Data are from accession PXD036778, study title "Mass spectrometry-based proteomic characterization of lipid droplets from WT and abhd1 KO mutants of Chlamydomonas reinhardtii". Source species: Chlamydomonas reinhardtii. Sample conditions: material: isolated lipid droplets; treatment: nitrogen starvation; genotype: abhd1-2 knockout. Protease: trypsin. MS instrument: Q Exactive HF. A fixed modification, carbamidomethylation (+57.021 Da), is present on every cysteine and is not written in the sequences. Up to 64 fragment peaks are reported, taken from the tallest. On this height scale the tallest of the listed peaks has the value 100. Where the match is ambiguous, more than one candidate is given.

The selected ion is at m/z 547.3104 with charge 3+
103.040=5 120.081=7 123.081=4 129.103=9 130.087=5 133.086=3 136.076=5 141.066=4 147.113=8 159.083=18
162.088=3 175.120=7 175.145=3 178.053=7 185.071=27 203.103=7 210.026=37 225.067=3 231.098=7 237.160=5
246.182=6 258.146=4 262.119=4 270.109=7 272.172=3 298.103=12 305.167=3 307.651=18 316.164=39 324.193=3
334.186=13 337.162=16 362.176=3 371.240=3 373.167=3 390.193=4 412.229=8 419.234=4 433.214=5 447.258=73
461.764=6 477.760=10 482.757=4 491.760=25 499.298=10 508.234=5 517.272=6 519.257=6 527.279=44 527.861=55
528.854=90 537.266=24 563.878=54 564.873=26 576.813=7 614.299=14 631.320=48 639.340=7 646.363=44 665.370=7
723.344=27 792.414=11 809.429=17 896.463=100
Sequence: TEITRFPHAVLEVK, probability 0.90
Modifications: none
Chemical formula: C75H122N20O21
Precursor error: +0.0 ppm
Intensity explained: 12%
Protein: SPX domain-containing protein (CHLRE_09g402775v5, A0A2K3DF66)
Position in protein: 420-433
Organism: Chlamydomonas reinhardtii
Order not fixed by the main ion series: T1-E2, I3-H8, L11-E12
Fragment ions:
120.081	immonium F
129.103	y1-18
130.087	y1-17
147.113	y1
203.103	a2
231.098	b2
246.182	y2
482.757	b8-18(2+)
491.760	b8(2+)
527.279	b9(2+)
576.813	b10(2+)
Likely interfering peptide: TPSYFQVPR, charge 2, m/z 547.79; its peaks: y1 175.120, y2 272.172, y3 371.240, y4 499.298, y6 809.429, y7 896.463